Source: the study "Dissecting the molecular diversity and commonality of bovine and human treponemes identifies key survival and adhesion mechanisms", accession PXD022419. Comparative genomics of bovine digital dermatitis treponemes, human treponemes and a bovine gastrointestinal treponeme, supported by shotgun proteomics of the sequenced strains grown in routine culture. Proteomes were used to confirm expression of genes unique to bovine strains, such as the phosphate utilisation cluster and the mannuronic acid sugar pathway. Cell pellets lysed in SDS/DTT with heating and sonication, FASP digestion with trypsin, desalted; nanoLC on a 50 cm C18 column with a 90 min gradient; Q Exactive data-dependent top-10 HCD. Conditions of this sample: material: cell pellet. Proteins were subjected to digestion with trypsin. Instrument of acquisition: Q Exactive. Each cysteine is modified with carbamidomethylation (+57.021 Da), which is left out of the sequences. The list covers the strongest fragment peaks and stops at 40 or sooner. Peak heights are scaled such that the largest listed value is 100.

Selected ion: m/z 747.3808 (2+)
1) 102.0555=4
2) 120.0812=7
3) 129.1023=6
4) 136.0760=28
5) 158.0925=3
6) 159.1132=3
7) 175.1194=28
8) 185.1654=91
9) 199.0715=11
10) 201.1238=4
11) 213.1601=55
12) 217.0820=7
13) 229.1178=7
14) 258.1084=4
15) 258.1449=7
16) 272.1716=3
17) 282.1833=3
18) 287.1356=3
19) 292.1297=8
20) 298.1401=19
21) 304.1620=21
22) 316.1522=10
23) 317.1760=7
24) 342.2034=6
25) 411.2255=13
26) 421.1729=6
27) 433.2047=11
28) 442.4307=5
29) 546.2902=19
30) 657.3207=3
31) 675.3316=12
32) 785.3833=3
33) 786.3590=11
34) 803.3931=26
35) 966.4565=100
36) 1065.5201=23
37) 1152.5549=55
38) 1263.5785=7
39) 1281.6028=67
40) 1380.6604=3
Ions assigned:
y1 175.1194
y2 304.1620
y3 433.2047
y4 546.2902
y5 675.3316
y6 803.3931
y7 966.4565
y8 1065.5201
y9 1152.5549
y10 1281.6028
y11 1380.6604
b2 213.1601
b3 342.2034
y1-NH3 158.0925
y2-NH3 287.1356
y5-H2O 657.3207
y6-H2O 785.3833
y6-NH3 786.3590
y10-H2O 1263.5785
b4-H2O 411.2255
a2 185.1654
internal-ES-H2O 199.0715
internal-VE-CO 201.1238
internal-ES 217.0820
internal-VE 229.1178
internal-QE 258.1084
internal-YQ 292.1297
internal-VES-H2O 298.1401
internal-VES 316.1522
internal-YQE 421.1729
immonium E 102.0555
immonium Y 136.0760
Sequence: LVESVYQELEER
How sure: very high, 99%
Also possible: nothing close
PTMs: none
Calculated mass: 1492.7409 Da
Cleavages seen: 11 of 11
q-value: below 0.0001
Neutral mass: 1492.747 Da